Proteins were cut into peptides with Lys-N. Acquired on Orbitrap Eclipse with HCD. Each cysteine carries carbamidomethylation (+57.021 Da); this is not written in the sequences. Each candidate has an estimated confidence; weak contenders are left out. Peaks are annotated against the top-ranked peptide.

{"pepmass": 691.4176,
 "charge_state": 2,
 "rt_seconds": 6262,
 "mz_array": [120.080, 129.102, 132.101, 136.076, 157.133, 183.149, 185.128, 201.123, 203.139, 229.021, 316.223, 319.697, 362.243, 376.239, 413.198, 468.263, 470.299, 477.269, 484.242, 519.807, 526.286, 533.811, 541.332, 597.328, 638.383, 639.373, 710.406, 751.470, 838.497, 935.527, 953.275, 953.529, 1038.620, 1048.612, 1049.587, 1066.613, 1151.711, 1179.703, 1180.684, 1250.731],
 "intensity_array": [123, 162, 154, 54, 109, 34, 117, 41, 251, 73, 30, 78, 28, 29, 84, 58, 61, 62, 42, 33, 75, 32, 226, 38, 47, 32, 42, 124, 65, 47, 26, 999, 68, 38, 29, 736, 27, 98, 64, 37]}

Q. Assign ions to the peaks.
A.
- y1, 132.101
- y2, 203.139
- y3, 316.223
- b4, 470.299
- b5, 541.332
- b6, 638.383
- b6++, 319.697
- b7, 751.470
- b7++, 376.239
- b8, 838.497
- b9, 953.529
- b9++, 477.269
- b10, 1066.613
- b10++, 533.811
- b11, 1179.703
- b12, 1250.731
- y2-H2O, 185.128
- b9-H2O, 935.527
- b9-H2O++, 468.263
- b10-H2O, 1048.612
- b10-NH3, 1049.587
- a10, 1038.620
- internal IS, 201.123
- internal PISDI, 526.286
- internal PISDII, 639.373

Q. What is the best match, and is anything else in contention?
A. KLEVAPISDIIAI
Confidence: 99%

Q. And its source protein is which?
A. Electron transfer flavoprotein subunit alpha, mitochondrial (ETFA, P13804), residues 126 to 138.